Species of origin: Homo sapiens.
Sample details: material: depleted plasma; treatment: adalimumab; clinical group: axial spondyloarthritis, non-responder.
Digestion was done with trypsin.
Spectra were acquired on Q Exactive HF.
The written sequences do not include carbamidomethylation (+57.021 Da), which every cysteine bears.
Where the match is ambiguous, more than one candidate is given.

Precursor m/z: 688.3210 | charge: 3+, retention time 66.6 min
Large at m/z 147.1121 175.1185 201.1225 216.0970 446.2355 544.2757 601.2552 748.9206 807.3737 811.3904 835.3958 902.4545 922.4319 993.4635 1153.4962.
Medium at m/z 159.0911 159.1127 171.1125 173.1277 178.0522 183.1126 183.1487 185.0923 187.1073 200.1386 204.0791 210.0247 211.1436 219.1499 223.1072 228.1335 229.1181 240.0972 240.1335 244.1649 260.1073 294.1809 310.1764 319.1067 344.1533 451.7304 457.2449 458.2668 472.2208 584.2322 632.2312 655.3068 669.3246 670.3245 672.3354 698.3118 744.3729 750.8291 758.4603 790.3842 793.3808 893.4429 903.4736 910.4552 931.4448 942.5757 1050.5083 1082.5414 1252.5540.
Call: SQQQEPLVCASYQSYFK (almost certain, 99%)
PTMs: only the fixed ones; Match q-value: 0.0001; Protein: Keratin, type I cuticular Ha3-I (KRT33A, O76009); Residues: 92-108; Protein's organism: Homo sapiens
Peak annotations: 147.1121 y1; 183.1487 internal PL-CO; 211.1436 internal PL; 216.0970 b2; 260.1073 internal VC; 294.1809 y2; 319.1067 internal CAS; 344.1533 b3; 457.2449 y3; 472.2208 b4; 544.2757 y4; 584.2322 b5-NH3; 601.2552 b5; 655.3068 y5-NH3; 672.3354 y5; 698.3118 b6; 793.3808 b7-H2O; 811.3904 b7; 835.3958 y6; 893.4429 b8-NH3; 910.4552 b8; 922.4319 y7; 993.4635 y8; 1153.4962 y9; 1252.5540 y10